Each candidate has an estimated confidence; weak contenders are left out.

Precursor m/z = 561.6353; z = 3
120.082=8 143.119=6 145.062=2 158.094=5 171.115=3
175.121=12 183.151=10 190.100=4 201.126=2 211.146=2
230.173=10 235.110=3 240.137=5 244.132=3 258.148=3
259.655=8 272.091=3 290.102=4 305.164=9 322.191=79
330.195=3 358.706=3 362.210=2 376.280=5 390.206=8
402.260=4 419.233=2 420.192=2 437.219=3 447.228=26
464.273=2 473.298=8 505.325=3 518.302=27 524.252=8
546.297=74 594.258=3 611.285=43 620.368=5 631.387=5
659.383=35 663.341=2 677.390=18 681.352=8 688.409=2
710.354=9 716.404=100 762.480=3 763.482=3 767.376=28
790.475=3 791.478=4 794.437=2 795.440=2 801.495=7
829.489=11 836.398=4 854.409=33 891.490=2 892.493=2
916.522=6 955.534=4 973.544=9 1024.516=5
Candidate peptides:
* [TMT6plex]-C[Carbamidomethyl]GVLGLSGVSSDFR	0.99
PTMs: a TMT 6/10/11-plex tag on the N-terminus and carbamidomethylation on C1
Molecular formula: C69[13C]4H120N19[15N]O23S
Calculated mass: 1681.8660 Da
Bond coverage: 13 of 13
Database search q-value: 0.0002
Protein: Acetate kinase (ackA, B8FRT2)
Residues: 272-285
Organism: Desulfitobacterium hafniense
Observed mass: 1681.884 Da
Order taken from the database: none
Peak labels: b5 (716.40); y2 (322.19); b3 (546.30); y5 (611.29); b4 (659.38); y8 (854.41); y7 (767.38); a3 (518.30); b2 (447.23); y1 (175.12); b6 (829.49); intact tag (230.17); y2-NH3 (305.16); b8 (973.54); y6 (710.35); b1 (390.21); y4 (524.25); immonium F (120.08); a6 (801.50); internal-LG-CO (143.12); b7 (916.52); internal-GLS-H2O (240.14); y1-NH3 (158.09); y10 (1024.52); a4 (631.39); internal-SSD (290.10); y8-H2O (836.40); b8-H2O (955.53); y3 (437.22); internal-SGV (244.13); internal-LG (171.12); internal-GLS (258.15); internal-SSD-H2O (272.09); y5-NH3 (594.26); a1 (362.21); y3-NH3 (420.19); a5 (688.41); internal-LS (201.13); a2 (419.23); internal-SG (145.06)

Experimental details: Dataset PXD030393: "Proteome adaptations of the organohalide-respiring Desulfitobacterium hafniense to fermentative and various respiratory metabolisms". The sample derives from Desulfitobacterium hafniense DCB-2. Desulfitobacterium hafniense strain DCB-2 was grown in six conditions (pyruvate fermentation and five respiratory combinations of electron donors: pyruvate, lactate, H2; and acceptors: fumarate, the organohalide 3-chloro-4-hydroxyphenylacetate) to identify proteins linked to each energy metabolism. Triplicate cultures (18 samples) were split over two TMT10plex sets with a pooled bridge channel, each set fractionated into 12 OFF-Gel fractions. Protein cleavage by trypsin. The spectra come from Orbitrap Fusion Lumos, and fragmentation was by HCD.